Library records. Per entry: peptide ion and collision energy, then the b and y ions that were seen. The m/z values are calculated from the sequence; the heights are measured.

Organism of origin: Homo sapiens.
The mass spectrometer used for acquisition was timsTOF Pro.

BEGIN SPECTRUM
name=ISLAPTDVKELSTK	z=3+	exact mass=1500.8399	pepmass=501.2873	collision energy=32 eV
335.1925; 485 y3
448.2766; 181 y4
510.7822; 999 y9++
559.3086; 628 y10++
577.3192; 875 y5
594.8271; 951 y11++
651.3692; 86 y12++
705.4141; 771 y6
804.4825; 647 y7
919.5095; 323 y8
1020.5572; 257 y9
1117.6100; 504 y10
END SPECTRUM

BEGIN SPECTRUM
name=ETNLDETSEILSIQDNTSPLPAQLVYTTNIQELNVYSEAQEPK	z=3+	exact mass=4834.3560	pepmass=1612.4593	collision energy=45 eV
244.1656; 548 y2
373.2082; 592 y3
501.2668; 477 y4
572.3038; 760 y5
701.3464; 230 y6
788.3785; 875 y7
803.3417; 442 b7
951.4418; 477 y8
1019.4164; 628 b9
1050.5103; 999 y9
1064.0156; 858 y18++
1113.5499; 681 y19++
1132.5005; 495 b10
1164.5531; 310 y10
1245.5845; 407 b11
1318.1661; 539 y23++
1332.6166; 106 b12
1423.2345; 911 y25++
1445.7006; 583 b13
1631.8093; 354 y29++
END SPECTRUM

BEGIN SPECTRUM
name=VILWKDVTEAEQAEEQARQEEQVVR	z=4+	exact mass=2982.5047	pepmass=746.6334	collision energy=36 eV
557.8018; 538 y9++
686.3524; 991 y11++
750.8737; 923 y12++
755.4450; 76 b6
786.3923; 999 y13++
850.4216; 696 y14++
854.5134; 310 b7
887.4581; 462 y7
914.9428; 166 y15++
950.4614; 515 y16++
1172.5542; 500 y20++
1236.6017; 598 y21++
END SPECTRUM

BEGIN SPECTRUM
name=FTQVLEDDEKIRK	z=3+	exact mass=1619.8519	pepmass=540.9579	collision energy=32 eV
303.2139; 786 y2
416.2980; 361 y3
452.2484; 999 y7++
516.7697; 509 y8++
573.3117; 721 y9++
622.8459; 731 y10++
673.4355; 213 y5
788.4625; 805 y6
903.4894; 999 y7
1244.6844; 213 y10
END SPECTRUM

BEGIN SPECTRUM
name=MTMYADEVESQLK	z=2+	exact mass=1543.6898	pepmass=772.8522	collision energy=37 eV
364.1359; 999 b3
475.2875; 717 y4
527.1993; 975 b4
598.2364; 403 b5
604.3301; 588 y5
703.3985; 483 y6
832.4411; 983 y7
842.3059; 419 b7
947.4680; 218 y8
1018.5051; 758 y9
1181.5685; 467 y10
1285.5076; 210 b11
1312.6089; 459 y11
END SPECTRUM

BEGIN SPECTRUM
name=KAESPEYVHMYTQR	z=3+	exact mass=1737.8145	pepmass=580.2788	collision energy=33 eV
416.2140; 488 b4
549.2635; 867 y8++
567.2885; 225 y4
586.7739; 805 b10++
662.3112; 589 y10++
698.3290; 999 y5
705.8271; 821 y11++
805.8670; 705 y13++
835.3879; 627 y6
904.4411; 519 b8
934.4564; 426 y7
END SPECTRUM

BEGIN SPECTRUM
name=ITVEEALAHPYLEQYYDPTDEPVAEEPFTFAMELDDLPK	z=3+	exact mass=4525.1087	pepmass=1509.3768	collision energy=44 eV
357.2496; 524 y3
640.3156; 87 y11++
700.3876; 466 y6
829.4302; 786 y7
1031.5078; 679 y9
1117.5363; 524 b19++
1239.5710; 466 b21++
1246.0829; 844 y22++
1337.6316; 562 b23++
1373.1501; 87 b24++
1466.7526; 999 b13
END SPECTRUM

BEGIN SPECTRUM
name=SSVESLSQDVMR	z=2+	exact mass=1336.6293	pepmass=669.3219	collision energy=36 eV
403.1823; 272 b4
405.2278; 395 y3
490.2144; 536 b5
520.2548; 686 y4
603.2985; 313 b6
648.3134; 177 y5
735.3454; 999 y6
848.4294; 340 y7
935.4615; 340 y8
1032.4844; 486 b10
1064.5040; 554 y9
1163.5725; 182 y10
END SPECTRUM